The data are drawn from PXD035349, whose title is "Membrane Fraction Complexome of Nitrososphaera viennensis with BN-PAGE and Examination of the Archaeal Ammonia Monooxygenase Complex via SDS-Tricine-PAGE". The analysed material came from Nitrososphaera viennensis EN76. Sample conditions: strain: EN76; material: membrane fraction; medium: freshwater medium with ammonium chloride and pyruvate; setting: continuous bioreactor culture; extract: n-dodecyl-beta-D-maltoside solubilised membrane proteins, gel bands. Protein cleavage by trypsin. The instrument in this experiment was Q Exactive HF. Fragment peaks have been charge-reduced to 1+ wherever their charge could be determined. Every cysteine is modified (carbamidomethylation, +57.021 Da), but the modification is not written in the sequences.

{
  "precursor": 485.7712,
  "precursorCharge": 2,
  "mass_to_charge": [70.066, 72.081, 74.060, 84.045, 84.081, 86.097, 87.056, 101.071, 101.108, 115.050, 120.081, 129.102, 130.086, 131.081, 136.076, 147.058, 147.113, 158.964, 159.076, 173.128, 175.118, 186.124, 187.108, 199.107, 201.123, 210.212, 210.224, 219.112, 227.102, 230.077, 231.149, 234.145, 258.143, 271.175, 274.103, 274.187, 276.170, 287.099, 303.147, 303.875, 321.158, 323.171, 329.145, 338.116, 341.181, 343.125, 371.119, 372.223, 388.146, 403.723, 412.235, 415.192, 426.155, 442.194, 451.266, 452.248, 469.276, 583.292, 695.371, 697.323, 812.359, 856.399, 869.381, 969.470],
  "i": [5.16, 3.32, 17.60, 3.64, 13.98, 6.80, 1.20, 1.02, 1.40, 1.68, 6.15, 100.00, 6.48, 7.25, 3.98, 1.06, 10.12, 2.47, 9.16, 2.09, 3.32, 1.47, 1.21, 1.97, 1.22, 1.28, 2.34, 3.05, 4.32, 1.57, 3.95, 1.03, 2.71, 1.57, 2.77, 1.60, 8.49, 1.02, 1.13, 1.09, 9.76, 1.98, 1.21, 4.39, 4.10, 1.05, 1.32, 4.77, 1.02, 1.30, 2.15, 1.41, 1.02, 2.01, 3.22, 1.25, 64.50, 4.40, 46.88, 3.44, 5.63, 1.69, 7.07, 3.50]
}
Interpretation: FKPEPPQK
Reliability: 95%
Molecular formula: C46H71N11O12
Calculated mass: 969.5284 Da
Error: -0.5 ppm
Explained intensity: 66%
Bonds covered: 5 of 7
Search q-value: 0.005
Protein: Potassium-transporting ATPase ATP-binding subunit (kdpB, A0A060HPD2)
Location: 679-686
Neutral mass: 969.528 Da
Order not fixed by the main ion series: P3-E4, P6-Q7
Matched peaks: 70.07 imm(P) | 84.05 imm(E-H2O) | 84.08 imm(K-NH3) | 101.07 imm(Q) | 101.11 imm(K) | 120.08 imm(F) | 129.10 y1-H2O | 130.09 y1-NH3 | 147.11 y1 | 258.14 y2-NH3 | 276.17 b2 | 323.17 PPQ internal | 372.22 y3 | 403.72 y7-NH3²⁺ | 412.24 y7²⁺ | 451.27 y4-H2O | 452.25 y4-NH3 | 469.28 y4 | 695.37 y6